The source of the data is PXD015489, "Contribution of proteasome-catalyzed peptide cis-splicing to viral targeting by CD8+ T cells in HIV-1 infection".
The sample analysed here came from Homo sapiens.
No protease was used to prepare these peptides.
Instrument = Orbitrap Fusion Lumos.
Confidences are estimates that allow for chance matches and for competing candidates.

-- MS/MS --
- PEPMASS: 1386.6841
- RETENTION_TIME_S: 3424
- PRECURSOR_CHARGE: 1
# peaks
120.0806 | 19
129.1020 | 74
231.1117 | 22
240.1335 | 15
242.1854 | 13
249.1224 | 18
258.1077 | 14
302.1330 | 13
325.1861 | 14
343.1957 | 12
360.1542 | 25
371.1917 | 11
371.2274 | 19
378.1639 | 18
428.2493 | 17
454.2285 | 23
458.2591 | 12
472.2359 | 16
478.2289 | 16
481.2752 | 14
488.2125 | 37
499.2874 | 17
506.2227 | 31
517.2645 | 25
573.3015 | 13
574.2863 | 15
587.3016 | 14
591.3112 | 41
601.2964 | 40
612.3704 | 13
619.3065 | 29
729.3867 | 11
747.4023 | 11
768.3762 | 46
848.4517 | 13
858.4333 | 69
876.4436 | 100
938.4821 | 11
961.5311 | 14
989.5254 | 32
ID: FTEAGLKELSEY
Reliability: 99%
Modifications: none
Calculated mass: 1385.6715 Da
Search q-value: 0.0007
Residues whose order the peaks leave open: F1-T2, S10-Y12
Ion assignments: {"768.3762": "y6", "938.4821": "y8", "249.1224": "b2", "378.1639": "b3", "506.2227": "b5", "619.3065": "b6", "747.4023": "b7", "876.4436": "b8", "989.5254": "b9", "601.2964": "b6-H2O", "729.3867": "b7-H2O", "858.4333": "b8-H2O", "478.2289": "a5", "591.3112": "a6", "848.4517": "a8", "961.5311": "a9", "242.1854": "int(LK)", "258.1077": "int(EAG)", "302.1330": "int(TEA)", "371.1917": "int(EAGL)", "371.2274": "int(LKE)", "428.2493": "int(GLKE)", "458.2591": "int(KELS)", "120.0806": "imm F"}